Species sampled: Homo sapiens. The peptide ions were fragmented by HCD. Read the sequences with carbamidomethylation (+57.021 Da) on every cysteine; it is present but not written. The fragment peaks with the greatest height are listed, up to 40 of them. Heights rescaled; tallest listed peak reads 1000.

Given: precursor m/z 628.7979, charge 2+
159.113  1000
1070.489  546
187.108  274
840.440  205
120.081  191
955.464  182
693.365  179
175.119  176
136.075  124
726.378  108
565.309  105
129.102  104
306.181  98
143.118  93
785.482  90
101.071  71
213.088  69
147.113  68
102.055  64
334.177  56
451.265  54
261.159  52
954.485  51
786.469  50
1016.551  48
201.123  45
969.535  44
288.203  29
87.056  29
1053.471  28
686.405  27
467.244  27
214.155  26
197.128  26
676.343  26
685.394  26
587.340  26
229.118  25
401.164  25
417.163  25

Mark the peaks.
ion	m/z
y1 +R	175.12
y2 +L	288.20
y3 +Y	451.27
y4 +N	565.31
y5 +Q	693.37
y6 +F	840.44
y7 +D	955.46
y8 +D	1070.49
b2 +SV	187.11
b4 +DD	417.16
y5-NH3	676.34
y8-NH3	1053.47
a2	159.11
N immonium	87.06
Q immonium	101.07
F immonium	120.08
Y immonium	136.08

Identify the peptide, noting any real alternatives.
{"SVDDFQNYLR": "99%"}

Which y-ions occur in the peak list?
y1, y2, y3, y4, y5, y6, y7 and y8.

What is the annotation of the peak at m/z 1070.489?
The annotation at m/z 1070.489 is y8, which stands for the last 8 residues (DDFQNYLR), charge 1+.